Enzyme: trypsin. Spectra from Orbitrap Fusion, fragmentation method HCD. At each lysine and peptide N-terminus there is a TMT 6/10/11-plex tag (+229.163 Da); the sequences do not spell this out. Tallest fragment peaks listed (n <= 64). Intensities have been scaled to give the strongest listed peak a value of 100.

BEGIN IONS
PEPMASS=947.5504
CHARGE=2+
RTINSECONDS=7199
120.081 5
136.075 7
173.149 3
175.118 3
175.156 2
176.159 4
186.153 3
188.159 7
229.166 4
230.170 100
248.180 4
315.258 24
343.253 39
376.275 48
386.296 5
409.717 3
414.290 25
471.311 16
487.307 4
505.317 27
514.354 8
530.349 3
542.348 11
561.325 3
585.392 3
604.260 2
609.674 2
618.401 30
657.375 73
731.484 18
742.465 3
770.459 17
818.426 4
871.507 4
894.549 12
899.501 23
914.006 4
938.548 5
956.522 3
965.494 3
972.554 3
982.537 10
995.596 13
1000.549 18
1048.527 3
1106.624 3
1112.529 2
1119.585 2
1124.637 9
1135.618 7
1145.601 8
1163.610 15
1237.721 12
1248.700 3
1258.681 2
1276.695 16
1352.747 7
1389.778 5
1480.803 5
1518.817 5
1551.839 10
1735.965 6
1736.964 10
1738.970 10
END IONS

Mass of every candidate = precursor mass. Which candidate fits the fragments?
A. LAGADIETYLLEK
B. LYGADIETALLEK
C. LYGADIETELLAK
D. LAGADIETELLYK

A, namely LAGADIETYLLEK. b and y ion matches: 23 for A, 10 for B, 4 for C and 17 for D.

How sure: 0.99
Interpreted peaks:
136.075 → imm(Y)
230.170 → tag ion
315.258 → a1
343.253 → b1
376.275 → y1
386.296 → a2
414.290 → b2
471.311 → b3
487.307 → y2-H2O
505.317 → y2
514.354 → a4
542.348 → b4
618.401 → y3
657.375 → b5
731.484 → y4
742.465 → a6
770.459 → b6
871.507 → a7
894.549 → y5
899.501 → b7
938.548 → precursor-H2O^2+
972.554 → a8
982.537 → b8-H2O
995.596 → y6
1000.549 → b8
1106.624 → y7-H2O
1124.637 → y7
1135.618 → a9
1145.601 → b9-H2O
1163.610 → b9
1237.721 → y8
1248.700 → a10
1258.681 → b10-H2O
1276.695 → b10
1352.747 → y9
1389.778 → b11
1480.803 → y11
1518.817 → b12
1551.839 → y12